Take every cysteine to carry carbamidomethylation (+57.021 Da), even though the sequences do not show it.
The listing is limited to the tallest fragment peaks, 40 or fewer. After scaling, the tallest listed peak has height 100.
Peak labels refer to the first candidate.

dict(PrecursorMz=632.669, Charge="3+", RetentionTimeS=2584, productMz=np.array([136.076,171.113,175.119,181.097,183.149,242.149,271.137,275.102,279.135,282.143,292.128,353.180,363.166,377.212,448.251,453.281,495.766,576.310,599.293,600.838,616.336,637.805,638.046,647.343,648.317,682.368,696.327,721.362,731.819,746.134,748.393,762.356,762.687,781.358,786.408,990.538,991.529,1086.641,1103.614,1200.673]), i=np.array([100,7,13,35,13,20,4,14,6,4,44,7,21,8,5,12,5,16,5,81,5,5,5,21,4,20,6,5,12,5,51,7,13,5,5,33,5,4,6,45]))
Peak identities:
y1 +R 175.12
y3 +TT 377.21
y4 +A 448.25
y5 +Q 576.31
y6 +A 647.34
y7 +T 748.39
y8 +K[GG] 990.54
y8 2+ 495.77
y9 +I 1103.61
y10 +P 1200.67
y10 2+ 600.84
y11 2+ +Y 682.37
b2 +YQ 292.13
b3 +A 363.17
b6 +VAY 696.33
b2-NH3 275.10
int AV 171.11
int AVA 242.15
int AQA 271.14
int PIK[GG] 453.28
Y immonium 136.08
ID: YQAVAYPIK[GG]TAQATTR (prob. 99%)
Modifications: a diglycine remnant of ubiquitin on K9; Bond coverage: 12 of 15; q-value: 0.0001; Protein's organism: Mus musculus; Measured neutral mass: 1894.985 Da; Order taken from the database: Y1-Q2, V4-A5

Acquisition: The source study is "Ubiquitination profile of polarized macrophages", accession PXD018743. The sample derives from Mus musculus. The sample: material: macrophages; treatment: vehicle (PBS); extract: K-ε-GG ubiquitin remnant peptide enrichment. Digestion protease: trypsin. MS/MS on Q Exactive, fragmentation by HCD.